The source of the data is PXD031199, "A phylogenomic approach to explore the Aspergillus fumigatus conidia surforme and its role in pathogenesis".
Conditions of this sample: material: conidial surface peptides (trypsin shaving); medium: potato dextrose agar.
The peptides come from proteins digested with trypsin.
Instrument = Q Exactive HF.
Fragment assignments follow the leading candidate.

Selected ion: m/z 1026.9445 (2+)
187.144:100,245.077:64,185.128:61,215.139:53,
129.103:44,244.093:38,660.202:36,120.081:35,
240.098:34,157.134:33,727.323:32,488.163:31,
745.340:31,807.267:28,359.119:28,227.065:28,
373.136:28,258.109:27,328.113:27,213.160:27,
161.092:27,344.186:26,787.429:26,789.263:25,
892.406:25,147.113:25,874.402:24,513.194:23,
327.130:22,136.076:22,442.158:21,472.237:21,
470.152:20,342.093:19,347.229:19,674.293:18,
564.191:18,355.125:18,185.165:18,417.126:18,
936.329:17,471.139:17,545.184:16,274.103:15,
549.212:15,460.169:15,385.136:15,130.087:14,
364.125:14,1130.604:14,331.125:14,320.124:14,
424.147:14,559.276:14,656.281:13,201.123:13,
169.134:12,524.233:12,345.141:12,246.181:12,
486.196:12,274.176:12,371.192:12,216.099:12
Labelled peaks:
161.092  y2
274.176  y3
215.139  b2
344.186  b3
472.237  b4
559.276  b5
674.293  b6
745.340  b7
892.406  b8
656.281  b6-H2O
727.323  b7-H2O
874.402  b8-H2O
187.144  a2
274.103  internal SDA
320.124  internal FGD
327.130  internal EQS-H2O
331.125  internal QSD
345.141  internal EQS
355.125  internal EDQ-H2O
359.119  internal DQD
371.192  internal IEQ
373.136  internal EDQ
417.126  internal GDED
460.169  internal EQSD
488.163  internal DEDQ
120.081  imm(F)
Best hit: TIEQSDAFGDEDQDEVLAA
Confidence: high
Modifications: none
Formula: C85H129N21O38
Monoisotopic mass: 2051.8807 Da
Mass error: -3.1 ppm
Cleavages seen: 9 of 18
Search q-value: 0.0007
Cleavage: one end was not made by the enzyme